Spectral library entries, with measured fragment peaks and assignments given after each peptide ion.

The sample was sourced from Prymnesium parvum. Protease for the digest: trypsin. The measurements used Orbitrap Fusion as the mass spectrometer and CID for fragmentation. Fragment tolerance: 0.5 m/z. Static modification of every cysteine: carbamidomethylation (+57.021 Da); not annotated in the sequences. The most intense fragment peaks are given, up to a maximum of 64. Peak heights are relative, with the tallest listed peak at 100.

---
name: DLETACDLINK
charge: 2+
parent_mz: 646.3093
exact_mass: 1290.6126
mz: [201.13,226.14,229.15,244.09,261.17,288.26,309.08,358.13,374.27,401.27,408.13,441.25,459.24,479.21,487.33,491.77,494.23,512.27,523.27,530.29,532.27,588.45,590.26,602.39,608.23,609.11,626.37,627.73,628.28,628.86,636.80,637.35,672.37,683.49,684.51,690.33,762.38,785.33,796.90,797.39,805.32,812.55,813.44,832.34,832.80,833.40,833.81,848.47,882.24,883.34,883.67,884.54,900.43,917.41,918.41,934.50,1003.48,1013.48,1031.49,1063.55,1076.55,1116.56,1145.64,1146.47]
rel_int: [25.0,4.1,24.8,5.1,38.8,6.8,9.3,23.9,26.2,4.1,16.5,5.0,19.9,8.1,5.7,4.5,3.3,26.4,3.8,26.2,29.4,4.1,3.4,20.2,17.2,4.2,10.3,6.0,8.3,4.7,11.1,100.0,6.3,27.3,6.6,12.1,78.6,4.6,5.8,5.8,4.5,15.5,3.4,4.3,5.8,40.8,5.9,4.0,5.1,6.0,8.1,6.4,5.6,3.2,20.7,78.8,7.3,14.0,41.7,37.9,4.0,4.1,13.8,6.2]
label: ["a2+",null,"b2+","y2-NH3+","y2+",null,null,"b3+","y3+",null,null,"b4-H2O+","b4+",null,"y4+",null,null,"b5-H2O+",null,"b5+","y9++",null,null,"y5+",null,null,null,null,null,null,null,"parent-H2O++","b6-H2O+",null,null,"b6+","y6+",null,null,null,"b7+",null,null,null,null,"y7+",null,null,null,null,null,null,"b8-H2O+","y8-NH3+","b8+","y8+","a9+","b9-H2O+","b9+","y9+",null,null,"b10+","b10+ iso1"]
Confidence: secure

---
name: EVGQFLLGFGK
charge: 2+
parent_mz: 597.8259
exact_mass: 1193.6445
mz: [186.13,201.18,204.11,229.12,233.28,261.09,285.17,300.11,351.16,368.36,396.17,408.21,413.27,475.21,483.72,489.68,510.59,515.24,521.31,526.28,527.46,530.32,532.37,533.27,543.26,560.27,561.19,579.83,581.45,583.33,588.30,588.81,615.79,616.28,628.34,634.42,639.32,655.81,656.33,656.83,657.38,685.30,689.28,689.77,690.36,736.34,745.85,746.52,765.43,765.92,769.41,781.49,781.91,782.34,783.21,787.50,813.58,823.13,826.35,865.27,909.50,966.63,973.49,991.56]
rel_int: [7.3,5.5,16.5,11.0,8.7,9.2,7.5,6.5,10.1,5.1,26.5,100.0,12.3,11.8,19.4,8.7,4.9,6.9,63.4,6.8,4.7,4.4,7.8,5.1,44.1,19.4,8.1,7.5,5.2,5.1,6.9,26.2,21.3,17.7,7.1,34.8,6.3,4.4,49.6,5.9,5.9,7.5,5.0,16.7,4.4,9.3,7.6,5.7,21.8,19.1,45.7,50.8,4.5,6.6,4.8,9.6,7.7,4.5,21.7,5.7,6.7,43.7,18.0,10.8]
label: ["y2-H2O+","a2+","y2+","b2+",null,"y5++",null,null,"y3+",null,"b4-H2O+","y4+",null,null,"y9++",null,null,null,"y5+",null,null,null,null,null,"b5-H2O+",null,null,null,null,null,null,"parent-H2O++",null,null,null,"y6+",null,null,"b6-H2O+",null,null,null,null,null,null,null,null,null,null,null,"b7-H2O+","y7+",null,null,null,"b7+",null,null,"b8-H2O+",null,"y8+","y9+","b9-H2O+","b9+"]
Confidence: secure

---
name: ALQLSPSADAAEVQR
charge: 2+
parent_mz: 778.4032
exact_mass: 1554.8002
mz: [234.14,355.21,375.14,402.08,416.24,426.30,458.27,476.32,477.07,482.64,495.23,504.22,513.24,545.50,562.19,590.72,592.30,617.33,622.30,628.29,646.13,651.13,654.48,656.99,672.69,677.69,678.26,678.74,685.60,709.22,713.29,714.40,715.83,723.27,724.31,729.20,745.49,746.37,749.66,759.81,760.42,767.06,768.82,769.47,835.52,894.42,954.84,970.64,985.88,1023.36,1025.45,1034.36,1043.16,1043.54,1044.36,1052.29,1072.49,1073.54,1098.63,1130.54,1131.62,1154.51,1209.53,1356.43]
rel_int: [13.7,7.8,7.2,13.2,8.4,7.8,7.4,8.0,21.0,11.0,7.2,11.8,39.9,11.6,8.4,8.0,10.0,7.3,14.2,17.2,8.6,7.7,9.7,7.7,7.6,11.1,19.8,8.0,8.1,9.3,8.9,15.7,7.8,11.7,7.0,8.9,7.0,18.8,7.3,16.8,24.6,18.3,45.8,47.7,8.4,9.2,10.0,8.3,9.4,11.3,22.1,7.4,12.3,100.0,7.1,10.9,7.0,13.7,7.5,81.9,11.2,9.3,10.3,13.8]
label: [null,null,null,"y3+",null,"b4+",null,null,null,null,"b5-H2O+",null,"b5+",null,null,null,"b6-H2O+",null,"y12++",null,null,null,null,null,null,null,null,null,null,null,null,null,null,null,null,null,null,null,null,null,null,null,null,"parent-H2O++",null,null,null,null,null,null,"b11+",null,null,"y10+","y10+ iso1",null,null,null,null,"y11+","y11+ iso1","b12+",null,null]
Confidence: secure

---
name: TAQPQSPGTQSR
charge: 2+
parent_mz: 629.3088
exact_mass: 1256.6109
mz: [202.16,226.05,296.30,301.34,317.17,318.19,326.28,369.18,384.25,385.17,385.48,389.37,390.14,402.30,403.22,413.20,419.07,442.24,443.27,443.58,459.33,466.21,472.29,479.25,483.15,485.03,491.11,499.47,500.29,501.13,511.94,525.82,528.51,529.47,531.21,532.32,534.83,543.26,565.13,567.21,569.15,575.05,580.06,585.34,586.24,595.14,606.22,607.58,611.36,612.36,613.11,613.45,619.79,620.25,645.31,653.42,732.38,868.07,869.32,869.71,870.36,929.43,957.48,983.53]
rel_int: [4.6,7.6,5.4,7.8,6.1,5.4,4.8,6.5,8.3,10.2,5.8,7.1,10.8,8.0,8.1,7.4,5.4,6.4,6.6,7.3,6.1,5.9,11.0,5.7,24.6,4.8,4.5,5.1,5.6,8.3,5.1,5.3,5.0,4.4,5.0,5.3,5.0,27.4,6.6,5.2,4.6,6.4,13.6,14.2,5.3,6.5,10.0,8.5,100.0,31.2,5.7,13.3,10.1,35.5,19.8,5.0,17.1,5.9,11.6,4.5,4.8,5.6,84.8,7.5]
label: [null,null,null,"b3+",null,null,null,null,null,null,null,null,"y3+",null,null,null,null,null,null,null,null,null,null,null,null,null,null,null,null,null,null,null,null,null,"y5-NH3+",null,null,"y10++",null,null,null,null,null,"a6+",null,null,null,null,null,null,null,null,null,"parent-H2O++","y6+",null,"y7+",null,null,null,null,null,"y9+",null]
Confidence: secure

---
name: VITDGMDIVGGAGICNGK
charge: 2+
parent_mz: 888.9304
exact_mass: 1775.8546
mz: [478.17,517.13,543.43,546.21,591.28,617.32,627.30,631.31,645.33,648.30,649.36,660.46,703.89,709.36,714.28,719.28,726.29,727.25,728.23,732.31,732.71,744.35,745.34,768.04,775.77,776.39,782.80,788.20,827.42,831.27,833.43,834.09,834.49,845.45,846.47,856.86,871.50,873.91,879.94,880.40,897.46,926.53,932.49,933.47,944.53,945.57,1001.62,1010.61,1032.57,1033.53,1034.52,1045.60,1058.44,1129.57,1130.47,1131.48,1132.56,1160.53,1161.46,1299.66,1300.62,1348.70,1406.65,1427.81]
rel_int: [22.4,5.2,6.4,6.0,7.4,8.3,7.3,5.6,8.9,42.8,6.7,5.2,7.8,9.8,5.9,10.2,14.6,20.8,9.9,11.3,6.4,32.9,33.7,7.8,5.5,28.9,9.4,5.6,6.4,6.2,100.0,9.0,26.6,32.2,9.4,7.6,17.0,6.8,18.3,7.3,11.6,7.9,50.9,12.0,47.5,12.8,14.8,5.2,61.8,82.5,25.9,11.3,5.7,17.7,9.7,5.5,13.2,11.9,7.8,13.0,6.6,7.2,6.9,5.4]
label: ["y4+",null,null,null,"y5+","b6+",null,"y6-NH3+",null,"y6+","y6+ iso1",null,null,null,"b7-H2O+","y7+",null,null,null,"b7+",null,null,null,null,null,"y8+","y16++",null,"b8-H2O+",null,"y9+",null,null,"b8+","b8+ iso1",null,null,null,"parent-H2O++",null,null,"b9-H2O+","y10+","y10+ iso1","b9+","b9+ iso1","b10+",null,null,null,null,"y11+","b11+","b12+","b12+ iso1",null,null,"y12+","y12+ iso1","b14+","b14+ iso1","y14+",null,null]
Confidence: secure